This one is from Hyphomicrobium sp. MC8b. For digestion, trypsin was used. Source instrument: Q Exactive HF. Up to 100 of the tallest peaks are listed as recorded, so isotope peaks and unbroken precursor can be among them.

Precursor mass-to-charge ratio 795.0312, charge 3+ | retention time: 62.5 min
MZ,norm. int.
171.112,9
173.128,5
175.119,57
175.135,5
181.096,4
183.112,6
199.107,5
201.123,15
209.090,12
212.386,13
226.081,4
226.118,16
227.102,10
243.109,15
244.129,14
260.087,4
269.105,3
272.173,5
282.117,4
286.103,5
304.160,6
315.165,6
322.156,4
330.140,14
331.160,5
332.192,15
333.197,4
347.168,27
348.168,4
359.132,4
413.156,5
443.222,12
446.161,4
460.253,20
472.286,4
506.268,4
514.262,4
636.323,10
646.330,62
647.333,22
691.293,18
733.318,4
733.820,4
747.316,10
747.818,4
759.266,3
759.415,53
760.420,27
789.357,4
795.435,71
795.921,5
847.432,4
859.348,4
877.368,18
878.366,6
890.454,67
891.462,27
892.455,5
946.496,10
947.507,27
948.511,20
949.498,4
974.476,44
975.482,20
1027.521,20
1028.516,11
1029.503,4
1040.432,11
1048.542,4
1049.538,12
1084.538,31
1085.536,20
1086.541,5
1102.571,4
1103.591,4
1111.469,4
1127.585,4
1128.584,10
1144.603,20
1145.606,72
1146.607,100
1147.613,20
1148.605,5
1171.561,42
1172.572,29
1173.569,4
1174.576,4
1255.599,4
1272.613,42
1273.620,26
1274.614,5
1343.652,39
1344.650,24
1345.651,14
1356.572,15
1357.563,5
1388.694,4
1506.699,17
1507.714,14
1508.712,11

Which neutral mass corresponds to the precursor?
(m/z − 1.00728) × 3 = 2382.072 Da.

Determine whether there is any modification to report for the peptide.
Nope.

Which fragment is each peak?
890.454 y7 | 646.330 y5 | 175.119 y1 | 759.415 y6 | 1272.613 y11 | 1171.561 y10 | 1343.652 y12 | 1084.538 y9 | 1172.572 y10 iso1 | 347.168 y3 | 891.462 y7 iso1 | 760.420 y6 iso1 | 1273.620 y11 iso1 | 1344.650 y12 iso1 | 647.333 y5 iso1 | 460.253 y4 | 1027.521 y8 | 1085.536 y9 iso1 | 877.368 b8 | 691.293 b7 | 1506.699 y13 | 226.118 b2-H2O | 1356.572 b13 | 1345.651 y12 iso2 | 1507.714 y13 iso1 | 244.129 b2 | 330.140 y3-NH3 | 443.222 y4-NH3 | 1040.432 b9 | 1028.516 y8 iso1 | 1508.712 y13 iso2 | 227.102 b2-NH3 | 747.316 b14++ | 171.112 internal IG | 878.366 b8 iso1 | 1357.563 b13 iso1 | 1086.541 y9 iso2 | 1274.614 y11 iso2 | 331.160 b3 | 747.818 b14++ iso1 | 282.117 internal SGH | 1111.469 b10 | 348.168 y3 iso1 | 1173.569 y10 iso2 | 859.348 b8-H2O | 1174.576 y10 iso3 | 260.087 internal SGD | 1255.599 y11-NH3 | 359.132 internal GDW | 789.357 p-NH3+++ | 514.262 y8++ | 269.105 internal HM

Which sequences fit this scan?
1) KDSTSGDWYATSGHMIWIGDR: 0.99

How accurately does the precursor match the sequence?
The mass error is +0.8 ppm, as the calculated m/z is 795.0306.